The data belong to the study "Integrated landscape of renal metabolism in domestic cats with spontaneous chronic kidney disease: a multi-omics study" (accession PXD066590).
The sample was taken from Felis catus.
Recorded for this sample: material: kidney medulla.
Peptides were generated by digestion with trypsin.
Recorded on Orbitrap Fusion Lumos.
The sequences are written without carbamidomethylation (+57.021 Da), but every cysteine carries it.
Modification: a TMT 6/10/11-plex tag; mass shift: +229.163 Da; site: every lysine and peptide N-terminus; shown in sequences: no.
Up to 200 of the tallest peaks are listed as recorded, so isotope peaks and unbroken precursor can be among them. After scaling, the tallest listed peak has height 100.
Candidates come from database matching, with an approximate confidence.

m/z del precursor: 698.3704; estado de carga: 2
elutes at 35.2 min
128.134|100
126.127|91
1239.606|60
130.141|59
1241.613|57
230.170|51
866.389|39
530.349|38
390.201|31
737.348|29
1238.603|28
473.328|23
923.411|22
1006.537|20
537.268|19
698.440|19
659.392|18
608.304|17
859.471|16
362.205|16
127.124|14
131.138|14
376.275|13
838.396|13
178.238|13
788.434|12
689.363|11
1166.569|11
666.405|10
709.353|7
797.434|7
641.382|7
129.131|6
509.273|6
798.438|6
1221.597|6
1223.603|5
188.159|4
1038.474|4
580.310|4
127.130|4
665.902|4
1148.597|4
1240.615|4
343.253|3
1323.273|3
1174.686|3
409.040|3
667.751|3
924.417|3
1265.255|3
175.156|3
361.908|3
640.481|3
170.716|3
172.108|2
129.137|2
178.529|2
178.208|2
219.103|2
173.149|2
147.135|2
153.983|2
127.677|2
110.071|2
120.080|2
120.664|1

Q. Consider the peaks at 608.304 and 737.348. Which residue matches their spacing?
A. The two peaks differ by 129.044; this matches glutamate (E), residue mass 129.043.

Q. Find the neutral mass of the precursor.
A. Evaluating 2 × (m/z − 1.00728) gives 1394.726 Da.

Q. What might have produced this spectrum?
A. CFAEEGPK
Confidence: 0.99

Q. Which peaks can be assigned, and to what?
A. y(1) = 376.275, y(2) = 473.328, y(3) = 530.349, y(4) = 659.392, y(5) = 788.434, y(6) = 859.471, y(7) = 1006.537, b(1) = 390.201, b(2) = 537.268, b(3) = 608.304, b(4) = 737.348, b(5) = 866.389, b(6) = 923.411, y(4)-18 = 641.382, a(1) = 362.205, a(2) = 509.273, a(3) = 580.310, a(4) = 709.353, a(5) = 838.396, precursor-18^2 = 689.363, Imm-F = 120.080, tag ion = 230.170, reporter = 126.127, reporter = 127.124, reporter = 127.130, reporter = 128.134, reporter = 129.131, reporter = 129.137, reporter = 130.141, reporter = 131.138, b(6) 13C = 924.417

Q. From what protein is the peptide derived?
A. Albumin (ALB, P49064), residues 591 to 598; number of other genes with the same peptide: 1.

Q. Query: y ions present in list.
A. y1, y2, y3, y4, y5, y6 and y7.

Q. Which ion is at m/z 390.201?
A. mz=390.201; ion=b(1); description=the first residue (C), charge 1+

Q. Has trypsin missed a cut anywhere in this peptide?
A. None.